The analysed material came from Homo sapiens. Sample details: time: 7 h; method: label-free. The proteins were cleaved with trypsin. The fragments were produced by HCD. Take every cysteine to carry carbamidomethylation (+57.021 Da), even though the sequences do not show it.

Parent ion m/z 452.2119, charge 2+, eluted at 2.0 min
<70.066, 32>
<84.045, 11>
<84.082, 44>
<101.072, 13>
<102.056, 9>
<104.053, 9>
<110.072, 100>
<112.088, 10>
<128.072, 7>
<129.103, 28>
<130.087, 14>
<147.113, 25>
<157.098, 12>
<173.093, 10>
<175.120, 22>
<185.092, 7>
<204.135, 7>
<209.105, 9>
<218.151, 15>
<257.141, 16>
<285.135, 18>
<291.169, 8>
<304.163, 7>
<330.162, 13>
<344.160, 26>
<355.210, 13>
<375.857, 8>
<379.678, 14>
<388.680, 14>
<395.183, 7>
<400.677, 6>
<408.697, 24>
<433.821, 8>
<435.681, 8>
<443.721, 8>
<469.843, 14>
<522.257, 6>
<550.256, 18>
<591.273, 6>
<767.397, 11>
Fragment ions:
mz,ion
147.113,y1 +K
204.135,y2 +G
291.169,y3 +S
591.273,y6 +NGE
408.697,y8++ +PQ
185.092,b2 +SP
129.103,y1-H2O
130.087,y1-NH3
157.098,a2
70.066,Imm-P
84.045,Imm-E-H2O
84.082,Imm-K-NH3
101.072,Imm-Q
102.056,Imm-E
Best candidate: SPQNGESGK (confident, 99%)
Modified residues: none
Precursor mass error: -0.1 ppm
Cleavages seen: 6 of 8
Protein: Double-stranded RNA-binding protein Staufen homolog 2 (STAU2, Q9NUL3)
Protein positions: 188-196
Protein's organism: Homo sapiens
Stretches of unproven order: N4-E6